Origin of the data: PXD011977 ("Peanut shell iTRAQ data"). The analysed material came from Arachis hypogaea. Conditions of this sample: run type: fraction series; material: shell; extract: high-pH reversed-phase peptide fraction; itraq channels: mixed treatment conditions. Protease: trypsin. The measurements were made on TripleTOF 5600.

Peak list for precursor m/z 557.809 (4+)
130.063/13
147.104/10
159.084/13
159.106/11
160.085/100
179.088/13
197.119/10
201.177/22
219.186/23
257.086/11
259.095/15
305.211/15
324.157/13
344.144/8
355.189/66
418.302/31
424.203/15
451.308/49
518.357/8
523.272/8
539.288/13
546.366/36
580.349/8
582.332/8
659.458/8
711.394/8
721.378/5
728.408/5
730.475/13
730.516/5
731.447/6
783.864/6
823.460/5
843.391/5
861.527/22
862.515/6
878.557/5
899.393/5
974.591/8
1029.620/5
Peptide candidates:
1. (+304.21)-LQLAMLWDEIMEK(+304.21) (98%)
Formula: C87[13C]14H166N22[15N]2O27S2 | Bond coverage: 6 of 12 | Order not fixed by the main ion series: L3-A4, W7-I10, M11-K13
Marked peaks: 305.211: tag ion; 418.302: b1+; 518.357: a2+; 546.366: b2+; 711.394: y3+; 730.475: b4+; 861.527: b5+; 974.591: b6+